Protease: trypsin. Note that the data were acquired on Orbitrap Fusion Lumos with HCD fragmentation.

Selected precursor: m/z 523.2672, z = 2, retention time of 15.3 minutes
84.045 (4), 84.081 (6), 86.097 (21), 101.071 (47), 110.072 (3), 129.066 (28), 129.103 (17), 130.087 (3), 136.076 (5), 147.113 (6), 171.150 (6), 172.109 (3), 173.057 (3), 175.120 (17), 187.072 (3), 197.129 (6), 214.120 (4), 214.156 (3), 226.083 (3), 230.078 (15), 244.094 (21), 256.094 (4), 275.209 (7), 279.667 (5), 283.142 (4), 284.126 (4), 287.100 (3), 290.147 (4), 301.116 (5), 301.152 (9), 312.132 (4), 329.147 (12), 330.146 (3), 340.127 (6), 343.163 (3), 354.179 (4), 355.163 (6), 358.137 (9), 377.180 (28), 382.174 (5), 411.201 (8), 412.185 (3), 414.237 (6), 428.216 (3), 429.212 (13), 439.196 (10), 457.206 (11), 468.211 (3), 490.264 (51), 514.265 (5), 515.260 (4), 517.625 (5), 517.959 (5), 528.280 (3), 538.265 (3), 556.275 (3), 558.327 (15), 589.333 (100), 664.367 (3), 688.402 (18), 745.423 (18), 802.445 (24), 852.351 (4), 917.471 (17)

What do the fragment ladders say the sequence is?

Taking the precursor at m/z 523.2672 with its charge of 2+, we get a neutral mass of 1044.520 Da.

The y series goes from the C-terminus, and its starting value is water plus a proton (19.018):
y1 175.120: +156.102 = R
y2 290.147: +115.027 = D
y3 377.180: +87.033 = S
y4 490.264: +113.084 = L/I
y5 589.333: +99.069 = V
y6 688.402: +99.069 = V
y7 745.423: +57.021 = G
y8 802.445: +57.022 = G
y9 917.471: +115.026 = D
Whole peptide (MH+) minus the last y ion: 128.06 = a mass that would fit Q, or A + G

b series, N-terminal end first, starting from the mass of a proton (1.007):
b ion 129.066: +128.059 = a mass that would fit Q, or A + G
b ion 244.094: +115.028 = D
b ion 301.116: +57.022 = G
b ion 358.137: +57.021 = G
b ion 457.206: +99.069 = V
b ion 556.275: +99.069 = V

Putting the steps together: [128.059]DGGVVLSDR. This is not a full sequence. Each L may be isoleucine.

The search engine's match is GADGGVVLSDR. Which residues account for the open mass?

128.059 Da is GA, whose residues add up to 128.059.
Whole peptide: calculated 1044.520 Da, measured 1044.520.

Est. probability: 0.99
Fragment assignments: 175.120 (y1) | 290.147 (y2) | 377.180 (y3) | 490.264 (y4) | 589.333 (y5) | 688.402 (y6) | 745.423 (y7) | 802.445 (y8) | 917.471 (y9) | 129.066 (b2) | 244.094 (b3) | 301.116 (b4) | 358.137 (b5) | 457.206 (b6) | 556.275 (b7) | 226.083 (b3-H2O) | 340.127 (b5-H2O) | 439.196 (b6-H2O) | 538.265 (b7-H2O) | 101.071 (a2) | 429.212 (a6) | 528.280 (a7) | 514.265 (prec-H2O^2) | 173.057 (internal DG) | 187.072 (internal AD) | 214.120 (internal GGV) | 230.078 (internal DGG) | 329.147 (internal DGGV) | 86.097 (immonium L/I)